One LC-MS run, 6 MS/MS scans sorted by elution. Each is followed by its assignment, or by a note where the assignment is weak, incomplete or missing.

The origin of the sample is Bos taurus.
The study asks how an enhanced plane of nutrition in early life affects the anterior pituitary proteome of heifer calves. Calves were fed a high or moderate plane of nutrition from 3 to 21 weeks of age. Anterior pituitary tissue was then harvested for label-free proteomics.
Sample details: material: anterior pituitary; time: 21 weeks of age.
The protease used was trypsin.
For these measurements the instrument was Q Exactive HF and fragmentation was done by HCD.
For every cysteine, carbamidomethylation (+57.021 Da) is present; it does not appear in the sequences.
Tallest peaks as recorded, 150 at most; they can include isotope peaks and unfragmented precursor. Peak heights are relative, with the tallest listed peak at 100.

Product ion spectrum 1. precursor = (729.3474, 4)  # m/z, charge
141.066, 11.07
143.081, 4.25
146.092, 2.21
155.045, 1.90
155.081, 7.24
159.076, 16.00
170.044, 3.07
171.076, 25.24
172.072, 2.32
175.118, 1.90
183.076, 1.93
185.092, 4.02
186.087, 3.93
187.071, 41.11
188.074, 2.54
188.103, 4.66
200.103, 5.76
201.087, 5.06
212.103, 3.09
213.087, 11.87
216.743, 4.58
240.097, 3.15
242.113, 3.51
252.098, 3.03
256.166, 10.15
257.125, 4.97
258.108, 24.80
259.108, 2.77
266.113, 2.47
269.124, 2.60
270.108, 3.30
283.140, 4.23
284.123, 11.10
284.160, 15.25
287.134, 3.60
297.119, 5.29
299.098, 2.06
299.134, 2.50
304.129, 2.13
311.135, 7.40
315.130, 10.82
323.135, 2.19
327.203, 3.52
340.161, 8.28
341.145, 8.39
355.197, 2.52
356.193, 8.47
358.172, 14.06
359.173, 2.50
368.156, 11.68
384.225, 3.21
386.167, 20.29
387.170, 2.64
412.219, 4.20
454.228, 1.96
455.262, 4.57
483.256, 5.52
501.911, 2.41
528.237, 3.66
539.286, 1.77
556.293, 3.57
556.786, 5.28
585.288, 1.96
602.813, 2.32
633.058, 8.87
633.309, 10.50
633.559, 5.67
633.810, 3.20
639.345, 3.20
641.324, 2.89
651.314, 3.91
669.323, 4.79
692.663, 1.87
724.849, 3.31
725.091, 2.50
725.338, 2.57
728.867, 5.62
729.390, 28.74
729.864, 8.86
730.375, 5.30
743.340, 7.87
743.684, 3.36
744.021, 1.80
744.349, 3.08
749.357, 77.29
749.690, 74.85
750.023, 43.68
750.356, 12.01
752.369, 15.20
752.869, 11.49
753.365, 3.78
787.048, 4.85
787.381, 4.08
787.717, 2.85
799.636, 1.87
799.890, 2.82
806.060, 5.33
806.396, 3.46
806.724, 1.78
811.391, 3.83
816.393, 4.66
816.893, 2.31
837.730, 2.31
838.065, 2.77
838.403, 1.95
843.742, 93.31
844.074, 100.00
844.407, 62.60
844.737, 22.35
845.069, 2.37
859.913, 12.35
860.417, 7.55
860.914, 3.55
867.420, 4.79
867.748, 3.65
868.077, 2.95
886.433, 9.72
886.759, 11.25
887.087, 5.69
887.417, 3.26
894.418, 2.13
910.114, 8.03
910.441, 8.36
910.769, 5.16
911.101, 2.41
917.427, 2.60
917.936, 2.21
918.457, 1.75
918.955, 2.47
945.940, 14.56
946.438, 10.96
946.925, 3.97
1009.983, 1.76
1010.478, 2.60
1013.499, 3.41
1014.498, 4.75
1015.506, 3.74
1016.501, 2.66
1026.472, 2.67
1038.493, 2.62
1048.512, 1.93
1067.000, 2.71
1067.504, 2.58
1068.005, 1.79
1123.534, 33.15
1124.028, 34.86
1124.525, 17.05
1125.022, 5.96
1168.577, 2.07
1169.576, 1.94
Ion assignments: 175.118 y1, 539.286 y5, 1048.512 y12, 602.813 y13²⁺, 752.369 y16²⁺, 501.911 y16³⁺, 816.393 y18²⁺, 859.913 y19²⁺, 917.427 y20²⁺, 945.940 y21²⁺, 1009.983 y22²⁺, 1038.493 y23²⁺, 692.663 y23³⁺, 1067.000 y24²⁺, 1123.534 y25²⁺, 749.357 y25³⁺, 787.048 y26³⁺, 806.060 y27³⁺, 843.742 y28³⁺, 867.420 y29³⁺, 886.433 y30³⁺, 910.114 y31³⁺, 187.071 b2, 258.108 b3, 315.130 b4, 386.167 b5, 669.323 b8, 240.097 b3-H2O, 297.119 b4-H2O, 368.156 b5-H2O, 651.314 b8-H2O, 159.076 a2, 287.134 a4, 358.172 a5, 641.324 a8, 724.849 precursor-H2O⁴⁺, 725.091 precursor-NH3⁴⁺, 143.081 internal-P(+15.99)G-CO, 155.081 internal-GP, 171.076 internal-P(+15.99)G, 183.076 internal-EA-H2O, 185.092 internal-AP(+15.99), 186.087 internal-GAG, 200.103 internal-AGA, 201.087 internal-EA, 212.103 internal-GGP, 242.113 internal-GAP(+15.99), 283.140 internal-AGGP, 284.160 internal-P(+15.99)GI, 299.134 internal-GAP(+15.99)G, 355.197 internal-AP(+15.99)GI, 356.193 internal-P(+15.99)GGK, 454.228 internal-P(+15.99)GIP(+15.99)G, 528.237 internal-P(+15.99)GGKGD, 188.074 b2 iso1, 359.173 a5 iso1, 387.170 b5 iso1, 725.338 precursor-NH3⁴⁺ iso1, 749.690 y25³⁺ iso1, 750.023 y25³⁺ iso2, 750.356 y25³⁺ iso3, 752.869 y16²⁺ iso1, 753.365 y16²⁺ iso2, 787.381 y26³⁺ iso1, 787.717 y26³⁺ iso2, 806.396 y27³⁺ iso1, 806.724 y27³⁺ iso2, 816.893 y18²⁺ iso1, 844.074 y28³⁺ iso1, 844.407 y28³⁺ iso2, 844.737 y28³⁺ iso3, 860.417 y19²⁺ iso1, 860.914 y19²⁺ iso2, 867.748 y29³⁺ iso1, 868.077 y29³⁺ iso2, 886.759 y30³⁺ iso1, 887.087 y30³⁺ iso2, 887.417 y30³⁺ iso3, 910.441 y31³⁺ iso1, 910.769 y31³⁺ iso2, 911.101 y31³⁺ iso3, 917.936 y20²⁺ iso1, 946.438 y21²⁺ iso1, 1010.478 y22²⁺ iso1, 1067.504 y24²⁺ iso1, 1068.005 y24²⁺ iso2, 1124.028 y25²⁺ iso1, 1124.525 y25²⁺ iso2, 1125.022 y25²⁺ iso3
Potential peptides:
* GEAGAP(+15.99)GIP(+15.99)GGKGDSGAP(+15.99)GERGPP(+15.99)GAGGPP(+15.99)GPR | tentative
Observed mass: 2913.360 Da

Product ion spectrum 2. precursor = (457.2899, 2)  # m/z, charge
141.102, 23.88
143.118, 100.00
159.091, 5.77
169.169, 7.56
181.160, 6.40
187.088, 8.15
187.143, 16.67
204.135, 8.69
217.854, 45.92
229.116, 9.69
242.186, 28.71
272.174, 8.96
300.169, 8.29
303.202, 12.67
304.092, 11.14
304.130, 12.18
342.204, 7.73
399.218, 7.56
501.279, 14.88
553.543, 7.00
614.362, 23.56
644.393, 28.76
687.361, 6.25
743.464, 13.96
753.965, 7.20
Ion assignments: 204.135 y2, 300.169 b2, 272.174 a2, 159.091 imm. W
Potential peptides:
* WLKLPAGK at M+1 | doubtful
Observed mass: 912.565 Da (M+1 peak)

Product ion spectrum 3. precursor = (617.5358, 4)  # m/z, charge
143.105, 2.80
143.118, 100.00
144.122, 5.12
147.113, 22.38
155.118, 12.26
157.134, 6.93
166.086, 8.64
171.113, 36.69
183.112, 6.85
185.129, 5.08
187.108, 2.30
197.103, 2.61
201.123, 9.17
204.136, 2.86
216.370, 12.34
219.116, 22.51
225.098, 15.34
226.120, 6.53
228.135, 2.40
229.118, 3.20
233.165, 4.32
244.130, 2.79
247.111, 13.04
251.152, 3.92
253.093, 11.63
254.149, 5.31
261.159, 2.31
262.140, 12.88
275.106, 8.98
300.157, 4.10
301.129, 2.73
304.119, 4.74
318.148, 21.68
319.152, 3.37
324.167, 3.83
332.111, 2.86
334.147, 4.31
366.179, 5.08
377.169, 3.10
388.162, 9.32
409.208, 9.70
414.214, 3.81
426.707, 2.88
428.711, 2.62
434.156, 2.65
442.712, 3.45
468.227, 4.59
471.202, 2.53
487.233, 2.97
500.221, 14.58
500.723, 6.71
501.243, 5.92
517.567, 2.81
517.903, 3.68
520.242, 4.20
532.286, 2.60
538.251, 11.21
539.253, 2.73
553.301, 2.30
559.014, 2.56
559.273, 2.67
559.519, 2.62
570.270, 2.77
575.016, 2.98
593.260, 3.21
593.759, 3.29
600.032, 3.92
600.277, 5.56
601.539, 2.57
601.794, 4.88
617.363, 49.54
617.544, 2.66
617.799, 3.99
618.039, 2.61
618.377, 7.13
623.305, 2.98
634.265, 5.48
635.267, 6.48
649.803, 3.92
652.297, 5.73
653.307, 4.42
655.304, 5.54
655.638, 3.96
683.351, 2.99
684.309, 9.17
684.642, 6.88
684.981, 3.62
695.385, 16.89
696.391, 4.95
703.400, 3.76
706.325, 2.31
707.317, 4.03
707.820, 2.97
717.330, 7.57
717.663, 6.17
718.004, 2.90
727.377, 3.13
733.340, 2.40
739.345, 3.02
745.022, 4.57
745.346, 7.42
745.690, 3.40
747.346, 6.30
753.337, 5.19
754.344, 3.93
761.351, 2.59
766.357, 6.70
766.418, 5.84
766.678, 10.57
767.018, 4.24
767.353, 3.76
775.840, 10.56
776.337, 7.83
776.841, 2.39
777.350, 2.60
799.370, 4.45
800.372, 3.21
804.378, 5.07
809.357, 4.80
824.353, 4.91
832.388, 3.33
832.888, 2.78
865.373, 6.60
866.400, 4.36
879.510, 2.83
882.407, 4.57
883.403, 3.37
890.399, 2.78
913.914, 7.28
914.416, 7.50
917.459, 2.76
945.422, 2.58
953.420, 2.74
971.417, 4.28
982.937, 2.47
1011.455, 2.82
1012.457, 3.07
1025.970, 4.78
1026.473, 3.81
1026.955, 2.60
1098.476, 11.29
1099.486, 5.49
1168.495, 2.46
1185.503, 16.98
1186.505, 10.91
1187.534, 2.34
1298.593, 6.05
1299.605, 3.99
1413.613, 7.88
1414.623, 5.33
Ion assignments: 147.113 y1, 262.140 y2, 409.208 y3, 538.251 y4, 652.297 y5, 882.407 y7, 1011.455 y8, 1098.476 y9, 1185.503 y10, 593.260 y10²⁺, 1298.593 y11, 649.803 y11²⁺, 1413.613 y12, 707.317 y12²⁺, 775.840 y13²⁺, 517.567 y13³⁺, 832.388 y14²⁺, 913.914 y15²⁺, 655.304 y16³⁺, 1025.970 y17²⁺, 684.309 y17³⁺, 717.330 y18³⁺, 766.357 y19³⁺, 575.016 y19⁴⁺, 799.370 y20³⁺, 171.113 b2, 318.148 b3, 804.378 b7, 917.459 b8, 244.130 y2-H2O, 520.242 y4-H2O, 635.267 y5-NH3, 733.340 y6-H2O, 865.373 y7-NH3, 1168.495 y10-NH3, 254.149 b3-CH4SO, 623.305 b6-H2O, 143.118 a2, 601.539 precursor-CH4SO⁴⁺, 183.112 internal-LS-H2O, 187.108 internal-VS, 197.103 internal-SH-CO, 201.123 internal-LS, 219.116 internal-VM(+15.99)-CO, 225.098 internal-SH, 229.118 internal-DL, 247.111 internal-VM(+15.99), 251.152 internal-IH, 253.093 internal-HD, 301.129 internal-HY, 324.167 internal-VSH, 366.179 internal-IHD, 388.162 internal-SHY, 414.214 internal-HYI, 471.202 internal-M(+15.99)VSH, 487.233 internal-VSHY, 144.122 a2 iso1, 319.152 b3 iso1, 517.903 y13³⁺ iso1, 539.253 y4 iso1, 593.759 y10²⁺ iso1, 601.794 precursor-CH4SO⁴⁺ iso1, 655.638 y16³⁺ iso1, 684.642 y17³⁺ iso1, 684.981 y17³⁺ iso2, 707.820 y12²⁺ iso1, 717.663 y18³⁺ iso1, 718.004 y18³⁺ iso2, 776.337 y13²⁺ iso1, 776.841 y13²⁺ iso2, 777.350 y13²⁺ iso3, 832.888 y14²⁺ iso1, 883.403 y7 iso1, 914.416 y15²⁺ iso1, 1012.457 y8 iso1, 1026.473 y17²⁺ iso1, 1099.486 y9 iso1, 1186.505 y10 iso1, 1299.605 y11 iso1, 1414.623 y12 iso1
Potential peptides:
* AVM(+15.99)VSHYIHDLSSEMVNEFDK | leaning
Observed mass: 2466.114 Da

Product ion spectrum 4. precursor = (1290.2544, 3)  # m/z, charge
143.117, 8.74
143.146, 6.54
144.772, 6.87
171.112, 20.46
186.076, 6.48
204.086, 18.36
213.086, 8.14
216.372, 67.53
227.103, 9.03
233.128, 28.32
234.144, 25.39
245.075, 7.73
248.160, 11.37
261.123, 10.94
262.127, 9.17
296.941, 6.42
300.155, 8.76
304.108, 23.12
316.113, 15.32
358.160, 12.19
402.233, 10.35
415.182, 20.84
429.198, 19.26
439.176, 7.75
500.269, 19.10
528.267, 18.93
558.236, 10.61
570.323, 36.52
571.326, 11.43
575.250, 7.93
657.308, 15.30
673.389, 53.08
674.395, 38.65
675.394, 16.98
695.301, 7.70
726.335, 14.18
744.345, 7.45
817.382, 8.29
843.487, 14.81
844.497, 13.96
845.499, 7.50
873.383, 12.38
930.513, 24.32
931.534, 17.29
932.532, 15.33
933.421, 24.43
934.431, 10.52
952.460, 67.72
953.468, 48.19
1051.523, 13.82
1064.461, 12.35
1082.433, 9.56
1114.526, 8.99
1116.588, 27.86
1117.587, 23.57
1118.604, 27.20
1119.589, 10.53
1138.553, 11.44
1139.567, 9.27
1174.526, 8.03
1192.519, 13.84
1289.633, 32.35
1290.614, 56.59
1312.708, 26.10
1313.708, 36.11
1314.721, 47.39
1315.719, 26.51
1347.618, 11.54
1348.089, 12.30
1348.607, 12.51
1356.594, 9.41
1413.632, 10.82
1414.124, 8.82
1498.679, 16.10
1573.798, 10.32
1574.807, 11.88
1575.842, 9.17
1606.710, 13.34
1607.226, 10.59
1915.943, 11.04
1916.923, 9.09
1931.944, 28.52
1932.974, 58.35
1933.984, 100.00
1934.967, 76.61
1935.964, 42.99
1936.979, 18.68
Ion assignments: 234.144 y2, 933.421 y8, 1064.461 y9, 1192.519 y11, 1348.089 y24²⁺, 1413.632 y25²⁺, 1498.679 y27²⁺, 1606.710 y29²⁺, 171.112 b2, 300.155 b3, 415.182 b4, 528.267 b5, 657.308 b6, 744.345 b7, 873.383 b8, 1174.526 b11, 726.335 b7-H2O, 1356.594 b13-H2O, 143.117 a2, 500.269 a5, 316.113 internal-AED, 358.160 internal-EDL, 429.198 internal-AEDL, 934.431 y8 iso1, 1414.124 y25²⁺ iso1
Potential peptides:
* VAEDLESEGLMAEEVQAVQQQ(+0.98)EVYGAMPRDESDSK | doubtful
* VAEDLESEGLMAEEVQAVQQ(+0.98)QEVYGAMPRDESDSK | doubtful
* VAEDLESEGLMAEEVQAVQ(+0.98)QQEVYGAMPRDESDSK | doubtful
* VAEDLESEGLMAEEVQ(+0.98)AVQQQEVYGAMPRDESDSK | doubtful
These differ only in where the modification sits.
Protein: Spectrin alpha chain, non-erythrocytic 1 (SPTAN1, A0A3Q1N827) | Observed mass: 3867.741 Da

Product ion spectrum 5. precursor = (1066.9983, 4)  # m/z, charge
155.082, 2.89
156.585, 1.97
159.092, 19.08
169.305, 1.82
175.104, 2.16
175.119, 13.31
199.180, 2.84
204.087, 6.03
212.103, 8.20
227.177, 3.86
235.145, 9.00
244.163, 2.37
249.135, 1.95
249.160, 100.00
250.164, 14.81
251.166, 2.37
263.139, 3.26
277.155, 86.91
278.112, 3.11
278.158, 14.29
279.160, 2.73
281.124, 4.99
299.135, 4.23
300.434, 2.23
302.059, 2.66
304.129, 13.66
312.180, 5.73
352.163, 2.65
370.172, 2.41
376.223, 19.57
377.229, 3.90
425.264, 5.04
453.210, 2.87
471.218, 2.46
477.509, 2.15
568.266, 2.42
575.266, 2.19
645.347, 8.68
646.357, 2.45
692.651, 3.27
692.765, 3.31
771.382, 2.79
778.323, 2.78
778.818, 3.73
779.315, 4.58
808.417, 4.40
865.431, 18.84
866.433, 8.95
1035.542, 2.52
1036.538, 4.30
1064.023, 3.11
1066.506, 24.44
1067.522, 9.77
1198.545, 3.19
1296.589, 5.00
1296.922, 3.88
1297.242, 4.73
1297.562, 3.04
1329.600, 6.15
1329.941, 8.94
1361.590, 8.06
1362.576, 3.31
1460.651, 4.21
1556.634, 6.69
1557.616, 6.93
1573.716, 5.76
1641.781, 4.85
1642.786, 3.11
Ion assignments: 175.119 y1, 312.180 y2, 425.264 y3, 645.347 y5, 808.417 y6, 865.431 y7, 1035.542 y9, 159.092 imm. W, 866.433 y7 iso1, 1036.538 y9 iso1
Potential peptides:
* LMVYNSESDSCREVTVTPNAAWGGEGSLGCGIGYGYLHR at M+2 | tentative
Observed mass: 4263.964 Da (M+2 peak)

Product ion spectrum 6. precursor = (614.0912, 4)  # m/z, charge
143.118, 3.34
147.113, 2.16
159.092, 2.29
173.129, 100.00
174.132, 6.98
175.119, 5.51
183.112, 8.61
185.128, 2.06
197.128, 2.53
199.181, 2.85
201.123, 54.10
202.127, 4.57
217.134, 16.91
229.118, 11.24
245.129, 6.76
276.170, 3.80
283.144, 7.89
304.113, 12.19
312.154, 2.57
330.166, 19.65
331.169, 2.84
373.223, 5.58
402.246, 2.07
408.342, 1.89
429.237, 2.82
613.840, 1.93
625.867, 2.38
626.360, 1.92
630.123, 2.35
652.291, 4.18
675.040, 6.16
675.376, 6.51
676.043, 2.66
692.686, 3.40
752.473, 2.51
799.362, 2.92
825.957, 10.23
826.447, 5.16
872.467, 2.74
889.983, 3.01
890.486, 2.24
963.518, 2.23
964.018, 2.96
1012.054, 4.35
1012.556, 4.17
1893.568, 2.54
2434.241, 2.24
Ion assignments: 175.119 y1, 402.246 y4, 625.867 y11²⁺, 825.957 y15²⁺, 889.983 y16²⁺, 963.518 y17²⁺, 1012.054 y18²⁺, 675.040 y18³⁺, 201.123 b2, 330.166 b3, 429.237 b4, 183.112 b2-H2O, 312.154 b3-H2O, 173.129 a2, 197.128 internal-VP, 217.134 internal-PF-CO, 229.118 internal-VE, 245.129 internal-PF, 276.170 internal-FK, 373.223 internal-PFK, 174.132 a2 iso1, 202.127 b2 iso1, 331.169 b3 iso1, 675.376 y18³⁺ iso1, 890.486 y16²⁺ iso1, 964.018 y17²⁺ iso1, 1012.556 y18²⁺ iso1
Potential peptides:
* TVEVPFKGDVEHTIRDIIGGIR at M+2 | tentative
* TVEVPFKGDVEHTIRDILGGIR at M+2 | tentative
Leucine and isoleucine cannot be told apart here.
Observed mass: 2452.336 Da (M+2 peak)